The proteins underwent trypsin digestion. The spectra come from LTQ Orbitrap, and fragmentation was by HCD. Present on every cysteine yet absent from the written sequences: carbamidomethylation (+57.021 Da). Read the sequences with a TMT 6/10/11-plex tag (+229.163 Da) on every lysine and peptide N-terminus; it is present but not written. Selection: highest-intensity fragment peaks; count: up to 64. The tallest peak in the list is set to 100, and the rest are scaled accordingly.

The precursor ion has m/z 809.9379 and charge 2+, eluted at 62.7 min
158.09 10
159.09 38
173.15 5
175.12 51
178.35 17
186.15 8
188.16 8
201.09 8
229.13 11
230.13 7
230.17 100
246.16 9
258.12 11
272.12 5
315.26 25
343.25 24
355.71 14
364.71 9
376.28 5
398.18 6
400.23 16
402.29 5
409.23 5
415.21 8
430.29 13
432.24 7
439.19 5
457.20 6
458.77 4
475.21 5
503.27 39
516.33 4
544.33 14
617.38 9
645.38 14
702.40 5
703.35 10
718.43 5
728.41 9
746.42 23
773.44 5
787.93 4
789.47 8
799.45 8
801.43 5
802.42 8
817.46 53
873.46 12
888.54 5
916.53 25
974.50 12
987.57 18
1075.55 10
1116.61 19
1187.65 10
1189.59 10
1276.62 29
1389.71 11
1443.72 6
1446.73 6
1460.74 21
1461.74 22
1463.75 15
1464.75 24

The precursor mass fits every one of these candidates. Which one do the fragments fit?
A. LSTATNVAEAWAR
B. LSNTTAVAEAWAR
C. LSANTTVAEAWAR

Candidate B. Matched b and y ions: 15 for A, 21 for B and 15 for C.

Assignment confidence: firm, 99%
Annotation:
- tag ion, 230.17
- b6, 817.46
- y1, 175.12
- y4, 503.27
- immonium W, 159.09
- y12, 1276.62
- b7, 916.53
- a1, 315.26
- b1, 343.25
- b5, 746.42
- b9, 1116.61
- b8, 987.57
- b3, 544.33
- b4, 645.38
- b2, 430.29
- y9, 974.50
- y8, 873.46
- internal AW, 258.12
- y2-NH3, 229.13
- b10, 1187.65
- y10, 1075.55
- y1-NH3, 158.09
- y11, 1189.59
- y6, 703.35
- a4, 617.38
- b5-H2O, 728.41
- y2, 246.16
- y3-NH3, 415.21
- y7, 802.42
- b6-H2O, 799.45
- a6, 789.47
- internal AE, 201.09
- y3, 432.24
- internal AW-CO, 230.13
- internal AEA, 272.12
- a2, 402.29
- a5, 718.43
- a7, 888.54
- precursor-NH3++, 801.43
- a3, 516.33